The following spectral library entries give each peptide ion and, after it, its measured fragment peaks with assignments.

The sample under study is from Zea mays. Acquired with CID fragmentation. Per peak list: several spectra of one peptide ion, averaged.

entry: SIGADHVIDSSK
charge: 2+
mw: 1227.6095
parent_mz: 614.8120
peaks:
- [258.140, 8, "b3"]
- [321.170, 14, "y3"]
- [381.145, 10, "int. GADH"]
- [436.197, 14, "y4"]
- [450.719, 9, "y8 2+"]
- [452.216, 9]
- [480.212, 13]
- [486.235, 9, "y9 2+"]
- [505.739, 11, "y10-H2O 2+"]
- [514.745, 55, "y10 2+"]
- [549.279, 26, "y5"]
- [553.266, 11, "a6"]
- [563.248, 4, "b6-H2O"]
- [571.289, 23, "y11 2+"]
- [581.259, 21, "b6"]
- [588.278, 10]
- [594.297, 4]
- [605.797, 16, "precursor-H2O 2+"]
- [648.344, 27, "y6"]
- [652.331, 10, "a7"]
- [662.319, 4, "b7-H2O"]
- [680.327, 20, "b7"]
- [708.319, 16]
- [785.402, 35, "y7"]
- [793.409, 12, "b8"]
- [795.350, 10]
- [864.370, 5]
- [882.386, 8]
- [900.427, 30, "y8"]
- [908.435, 23, "b9"]
- [971.464, 12, "y9"]
- [977.456, 6, "b10-H2O"]
- [995.462, 8, "b10"]
- [1010.474, 7, "y10-H2O"]
- [1028.485, 100, "y10"]
- [1046.478, 3]
- [1064.483, 4, "b11-H2O"]
- [1065.492, 5, "b11-H2O isotope"]
- [1100.507, 4]
Certainty: 99%

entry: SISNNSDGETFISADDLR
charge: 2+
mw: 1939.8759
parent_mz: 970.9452
peaks:
- [516.234, 13, "b5"]
- [518.174, 10]
- [518.247, 21, "y4"]
- [589.285, 20, "y5"]
- [603.264, 11, "b6"]
- [676.317, 100, "y6"]
- [687.332, 19]
- [701.323, 9]
- [718.294, 17, "b7"]
- [789.399, 41, "y7"]
- [827.365, 12, "y15 2+"]
- [862.365, 10, "y16-NH3 2+"]
- [870.876, 37, "y16 2+"]
- [904.354, 11, "b9"]
- [936.469, 24, "y8"]
- [961.931, 26, "precursor-H2O 2+"]
- [962.432, 38, "precursor-NH3 2+"]
- [972.998, 40]
- [1037.512, 27, "y9"]
- [1167.539, 12]
- [1223.575, 15, "y11"]
- [1265.547, 12, "b12"]
- [1338.605, 8, "y12"]
Certainty: 99%

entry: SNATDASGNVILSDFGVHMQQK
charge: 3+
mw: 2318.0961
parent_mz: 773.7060
peaks:
- [273.114, 23, "b3"]
- [357.131, 18, "b4-NH3"]
- [419.199, 20]
- [473.218, 29]
- [489.188, 14, "b5"]
- [515.206, 12]
- [530.236, 32]
- [560.220, 24, "b6"]
- [578.768, 24]
- [579.258, 18]
- [626.793, 19]
- [630.256, 9]
- [630.340, 21]
- [635.307, 14]
- [647.248, 15, "b7"]
- [657.314, 8]
- [666.333, 11]
- [671.321, 23, "y5"]
- [683.324, 19]
- [691.850, 18]
- [692.346, 20]
- [697.832, 13]
- [701.850, 28, "y12 2+"]
- [742.386, 9, "y13-H2O 2+"]
- [751.388, 21, "y13 2+"]
- [756.675, 16]
- [761.311, 42]
- [762.037, 23]
- [762.673, 10]
- [767.367, 7]
- [767.700, 68, "precursor-H2O 3+"]
- [808.410, 18, "y14 2+"]
- [827.412, 18, "y7"]
- [829.411, 5]
- [836.916, 39, "y15 2+"]
- [837.401, 100]
- [874.390, 19]
- [880.429, 60, "y16 2+"]
- [880.933, 71, "y16 2+ isotope"]
- [909.927, 19]
- [915.948, 72, "y17 2+"]
- [917.378, 7, "b10"]
- [919.951, 6]
- [927.487, 6]
- [936.462, 41]
- [937.472, 41]
- [939.458, 10]
- [945.438, 18]
- [947.437, 16]
- [965.452, 17]
- [973.468, 39, "y18 2+"]
- [973.968, 60, "y18 2+ isotope"]
- [1014.455, 5, "b20-NH3 2+"]
- [1023.985, 54, "y19 2+"]
- [1024.490, 81, "y19 2+ isotope"]
- [1049.552, 32]
- [1051.515, 23]
- [1059.483, 65, "y20 2+"]
- [1060.000, 33, "y20 2+ isotope"]
- [1176.529, 19, "y10"]
- [1289.616, 17, "y11"]
Certainty: 99%

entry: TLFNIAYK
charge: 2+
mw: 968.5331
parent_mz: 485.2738
peaks:
- [220.150, 12]
- [247.133, 14]
- [256.168, 11]
- [262.116, 19]
- [300.183, 22]
- [310.175, 15, "y2"]
- [381.201, 35, "y3"]
- [385.170, 10]
- [389.199, 10]
- [396.215, 9]
- [400.219, 15]
- [401.211, 9]
- [401.701, 16]
- [413.268, 23]
- [416.565, 24]
- [423.251, 17]
- [442.766, 11]
- [445.199, 10]
- [446.229, 9]
- [460.258, 12]
- [472.198, 20]
- [476.252, 18, "b4"]
- [480.226, 10]
- [482.258, 13]
- [488.281, 10, "int. LFNI"]
- [494.301, 17, "y4"]
- [495.327, 11]
- [522.316, 29]
- [529.238, 9]
- [529.263, 9]
- [536.284, 9]
- [567.289, 9]
- [576.324, 10]
- [592.265, 9]
- [604.219, 16]
- [608.335, 24, "y5"]
- [609.294, 10]
- [611.290, 11]
- [615.302, 13]
- [621.375, 10]
- [637.307, 22]
- [639.310, 12]
- [648.349, 10]
- [674.383, 19]
- [677.308, 10]
- [683.326, 24]
- [683.402, 11]
- [717.412, 11]
- [722.427, 63]
- [725.365, 10]
- [737.389, 10]
- [740.378, 15]
- [743.433, 10]
- [755.402, 100, "y6"]
- [755.509, 15]
- [757.395, 16]
- [761.414, 16]
- [764.403, 15]
- [775.373, 12]
- [831.409, 17]
- [838.338, 13]
- [868.469, 9, "y7"]
- [869.479, 11]
- [873.479, 10]
Certainty: 99%